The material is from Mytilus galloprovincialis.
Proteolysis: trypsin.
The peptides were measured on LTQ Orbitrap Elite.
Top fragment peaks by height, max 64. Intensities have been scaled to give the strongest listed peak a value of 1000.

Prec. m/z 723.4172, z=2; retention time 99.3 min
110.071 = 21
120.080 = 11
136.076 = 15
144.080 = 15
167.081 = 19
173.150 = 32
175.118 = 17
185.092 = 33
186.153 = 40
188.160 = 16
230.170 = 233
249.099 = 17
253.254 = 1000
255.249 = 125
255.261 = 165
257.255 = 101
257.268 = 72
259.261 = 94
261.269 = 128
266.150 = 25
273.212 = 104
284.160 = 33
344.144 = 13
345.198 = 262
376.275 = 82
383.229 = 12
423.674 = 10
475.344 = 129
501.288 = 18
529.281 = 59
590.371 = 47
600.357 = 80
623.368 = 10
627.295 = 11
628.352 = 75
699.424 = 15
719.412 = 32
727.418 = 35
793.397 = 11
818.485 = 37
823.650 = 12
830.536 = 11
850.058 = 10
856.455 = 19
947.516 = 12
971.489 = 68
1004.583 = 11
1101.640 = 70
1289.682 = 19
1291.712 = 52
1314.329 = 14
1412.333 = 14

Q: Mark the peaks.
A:
  345.20 b1
  230.17 cleaved tag
  475.34 y2
  376.28 y1
  600.36 a4
  628.35 b4
  1101.64 y8
  971.49 b7
  529.28 b3
  590.37 y3
  818.49 y5
  727.42 b5
  284.16 internal PSV
  719.41 y4
  266.15 internal PSV-H2O
  856.46 b6
  501.29 a3
  699.42 a5
  344.14 internal VED
  383.23 internal PSVV
  1004.58 y7
  627.30 internal PSVVED

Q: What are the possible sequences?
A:
#1 [TMT6plex]-DPSVVEDVK[TMT6plex]: 99%

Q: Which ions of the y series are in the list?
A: y1, y2, y3, y4, y5, y7 and y8.

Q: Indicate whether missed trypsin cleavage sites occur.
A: Count: 0.

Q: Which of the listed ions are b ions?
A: b1, b3, b4, b5, b6 and b7.

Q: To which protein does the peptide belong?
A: Isoleucine--tRNA ligase, cytoplasmic (MGAL_10B019699, A0A8B6DZ60), residues 855 to 863.